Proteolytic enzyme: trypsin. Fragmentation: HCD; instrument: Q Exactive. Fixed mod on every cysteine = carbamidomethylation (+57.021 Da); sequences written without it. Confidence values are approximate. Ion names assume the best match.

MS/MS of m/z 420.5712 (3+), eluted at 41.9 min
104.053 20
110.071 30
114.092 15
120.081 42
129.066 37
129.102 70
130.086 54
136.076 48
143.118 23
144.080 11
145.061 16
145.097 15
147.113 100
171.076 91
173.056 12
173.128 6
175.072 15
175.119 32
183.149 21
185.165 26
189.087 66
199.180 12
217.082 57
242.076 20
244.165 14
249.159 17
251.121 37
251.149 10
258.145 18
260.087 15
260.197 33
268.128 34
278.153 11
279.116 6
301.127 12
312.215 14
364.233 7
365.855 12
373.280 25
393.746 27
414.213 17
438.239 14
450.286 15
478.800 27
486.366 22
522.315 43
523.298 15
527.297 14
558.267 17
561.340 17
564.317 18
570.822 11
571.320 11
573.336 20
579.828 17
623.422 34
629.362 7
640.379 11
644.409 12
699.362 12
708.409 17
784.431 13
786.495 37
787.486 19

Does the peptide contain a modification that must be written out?
No modifications to list.

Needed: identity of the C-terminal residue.
K (lysine).

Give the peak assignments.
Imm-H 110.07, y_1-H2O 129.10, y_1-NH3 130.09, Imm-Y 136.08, internal SG 145.06, y_1 147.11, a_2 189.09, b_2 217.08, internal DSG-H2O 242.08, internal HI 251.15, internal SGL 258.15, internal DSG 260.09, y_2 260.20, internal YH 301.13, y_5++ 312.22, internal HIL 364.23, y_3 373.28, y_6++ 393.75, internal LYH 414.21, y_7++ 450.29, y_8++ 478.80, y_4 486.37, y_9++ 522.32, internal LYHI 527.30, y_10-H2O++ 570.82, y_10-NH3++ 571.32, y_10++ 579.83, y_5 623.42

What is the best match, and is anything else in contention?
TDSGLYHILLK (very strong)

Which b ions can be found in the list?
b2.

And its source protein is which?
non-specific serine/threonine protein kinase (PSYICH_LOCUS4557, A0A9P0CR31), residues 5887 to 5897.